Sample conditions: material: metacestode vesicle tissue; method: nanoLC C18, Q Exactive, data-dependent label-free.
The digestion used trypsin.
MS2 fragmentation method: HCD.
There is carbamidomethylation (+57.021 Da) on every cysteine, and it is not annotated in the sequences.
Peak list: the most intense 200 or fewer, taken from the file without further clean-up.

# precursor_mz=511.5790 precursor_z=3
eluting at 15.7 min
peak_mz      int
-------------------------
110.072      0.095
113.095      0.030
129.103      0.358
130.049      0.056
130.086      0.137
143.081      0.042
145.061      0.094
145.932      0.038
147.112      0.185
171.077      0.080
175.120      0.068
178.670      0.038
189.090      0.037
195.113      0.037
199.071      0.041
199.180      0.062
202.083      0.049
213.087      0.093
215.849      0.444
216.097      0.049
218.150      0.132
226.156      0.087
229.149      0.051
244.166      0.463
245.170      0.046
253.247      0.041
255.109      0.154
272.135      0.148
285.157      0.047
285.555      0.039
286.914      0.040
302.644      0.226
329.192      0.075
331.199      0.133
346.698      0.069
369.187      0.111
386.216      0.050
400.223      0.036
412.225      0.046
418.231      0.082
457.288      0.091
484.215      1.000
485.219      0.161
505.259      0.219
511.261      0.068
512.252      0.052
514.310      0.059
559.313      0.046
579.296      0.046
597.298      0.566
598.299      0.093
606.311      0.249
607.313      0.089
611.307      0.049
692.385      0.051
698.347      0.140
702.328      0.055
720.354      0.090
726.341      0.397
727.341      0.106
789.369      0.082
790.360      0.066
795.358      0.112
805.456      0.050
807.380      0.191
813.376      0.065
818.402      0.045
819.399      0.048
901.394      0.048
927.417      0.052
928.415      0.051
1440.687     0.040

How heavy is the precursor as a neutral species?
1531.715 Da [(m/z − 1.00728) × 3].

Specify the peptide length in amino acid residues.
14 residues long.

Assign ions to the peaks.
147.112 y1 +K | 244.166 y2 +P | 331.199 y3 +S | 418.231 y4 +S | 505.259 y5 +S | 606.311 y6 +T | 720.354 y7 +N | 807.380 y8 +S | 272.135 b2 +DR | 369.187 b3 +P | 484.215 b4 +D | 597.298 b5 +L | 726.341 b6 +E | 813.376 b7 +S | 927.417 b8 +N | 129.103 y1-H2O | 130.086 y1-NH3 | 226.156 y2-H2O | 400.223 y4-H2O | 789.369 y8-H2O | 790.360 y8-NH3 | 255.109 b2-NH3 | 579.296 b5-H2O | 795.358 b7-H2O | 698.347 a6 | 202.083 internal SN | 213.087 internal PD | 216.097 internal NT | 245.170 y2+i | 485.219 b4+i | 598.299 b5+i | 607.313 y6+i | 727.341 b6+i | 928.415 b8+i

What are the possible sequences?
DRPDLESNTSSSPK
Confidence in the match: 99%
Alternative assignments: -